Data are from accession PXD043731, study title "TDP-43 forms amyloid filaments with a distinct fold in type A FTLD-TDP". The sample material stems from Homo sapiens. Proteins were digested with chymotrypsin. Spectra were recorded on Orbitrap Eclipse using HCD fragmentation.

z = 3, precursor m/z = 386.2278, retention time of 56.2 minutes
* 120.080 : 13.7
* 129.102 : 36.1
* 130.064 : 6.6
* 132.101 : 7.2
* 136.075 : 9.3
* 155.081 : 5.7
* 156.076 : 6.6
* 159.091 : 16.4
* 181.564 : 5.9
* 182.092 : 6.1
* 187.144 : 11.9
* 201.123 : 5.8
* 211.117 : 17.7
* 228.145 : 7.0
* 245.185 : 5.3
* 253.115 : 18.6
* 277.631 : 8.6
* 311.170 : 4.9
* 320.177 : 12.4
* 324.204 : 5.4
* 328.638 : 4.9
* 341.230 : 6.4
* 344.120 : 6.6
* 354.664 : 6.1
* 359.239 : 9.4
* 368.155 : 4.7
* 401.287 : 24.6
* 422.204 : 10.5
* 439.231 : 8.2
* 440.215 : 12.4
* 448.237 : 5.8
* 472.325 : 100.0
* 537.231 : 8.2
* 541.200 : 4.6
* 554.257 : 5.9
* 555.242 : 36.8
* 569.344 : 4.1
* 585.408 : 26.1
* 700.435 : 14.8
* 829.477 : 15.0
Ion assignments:
472.325 → y4
555.242 → b5-NH3
585.408 → y5
401.287 → y3
829.477 → y7
700.435 → y6
440.215 → b4-NH3
277.631 → b5-H2O^2+
439.231 → b4-H2O
132.101 → y1
228.145 → internal AR
341.230 → internal LAR
182.092 → b2-H2O
554.257 → b5-H2O
448.237 → b8-NH3^2+
245.185 → y2
311.170 → b3-NH3
Proposed sequence: QAKEDLARLL (very high)
Molecular formula: C50H89N15O16
Error: +0.3 ppm
Explained intensity: 56%
Cleavages seen: 7 of 9
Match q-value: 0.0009
Cleavage: one end was not made by the enzyme
Stretches of unproven order: Q1-K3